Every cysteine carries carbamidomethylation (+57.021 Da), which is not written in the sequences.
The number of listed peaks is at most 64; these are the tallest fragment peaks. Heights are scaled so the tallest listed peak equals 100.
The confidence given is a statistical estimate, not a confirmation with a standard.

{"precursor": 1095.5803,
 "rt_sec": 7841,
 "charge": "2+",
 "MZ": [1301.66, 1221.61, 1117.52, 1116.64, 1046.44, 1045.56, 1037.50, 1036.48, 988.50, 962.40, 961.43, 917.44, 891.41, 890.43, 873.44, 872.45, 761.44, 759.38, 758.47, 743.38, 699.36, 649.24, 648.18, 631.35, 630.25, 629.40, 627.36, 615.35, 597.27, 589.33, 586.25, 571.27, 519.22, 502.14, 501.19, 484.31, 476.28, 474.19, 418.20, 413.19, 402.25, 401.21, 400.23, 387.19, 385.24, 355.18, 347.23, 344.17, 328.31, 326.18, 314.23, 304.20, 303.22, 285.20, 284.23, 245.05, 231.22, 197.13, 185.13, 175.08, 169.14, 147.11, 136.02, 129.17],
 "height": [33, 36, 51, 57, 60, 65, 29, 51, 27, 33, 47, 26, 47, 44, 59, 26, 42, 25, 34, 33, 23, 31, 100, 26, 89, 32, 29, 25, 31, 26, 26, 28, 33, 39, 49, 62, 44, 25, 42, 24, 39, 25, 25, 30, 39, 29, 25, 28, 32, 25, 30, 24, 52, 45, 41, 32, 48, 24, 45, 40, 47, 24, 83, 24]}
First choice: [Acetyl]-LFDTELEAIAGANTLLESIK, 0.90
Formula: C98H160N22O34
Theoretical neutral mass: 2189.1467 Da
Error: -0.3 ppm
Cleavages seen: 15 of 19
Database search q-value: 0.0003
Observed mass: 2189.146 Da
Annotation:
* 129.17 = y1-H2O
* 147.11 = y1
* 285.20 = b2-H2O
* 303.22 = b2
* 347.23 = y3
* 400.23 = b3-H2O
* 401.21 = b3-NH3
* 418.20 = b3
* 476.28 = y4
* 501.19 = b4-H2O
* 519.22 = b4
* 571.27 = y5-H2O
* 589.33 = y5
* 615.35 = y12^2+
* 630.25 = b5-H2O
* 631.35 = b5-H2O M+1
* 648.18 = b5
* 649.24 = b5 M+1
* 743.38 = b6-H2O
* 761.44 = b6
* 872.45 = b7-H2O
* 890.43 = b7
* 917.44 = y8
* 961.43 = b8
* 962.40 = b8 M+1
* 988.50 = y9
* 1045.56 = y10
* 1116.64 = y11

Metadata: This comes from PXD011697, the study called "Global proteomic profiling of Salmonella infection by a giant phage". Taxon: Salmonella phage SPN3US. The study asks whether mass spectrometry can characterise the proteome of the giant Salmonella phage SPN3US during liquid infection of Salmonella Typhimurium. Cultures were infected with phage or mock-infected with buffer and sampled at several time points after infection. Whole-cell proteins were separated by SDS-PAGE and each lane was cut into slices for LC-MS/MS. Recorded for this sample: material: cells; medium: M9CA medium with glucose. The peptides result from digestion with trypsin. The measurements were made on Orbitrap Fusion Lumos. Expect fragment mass errors of up to 0.5 m/z.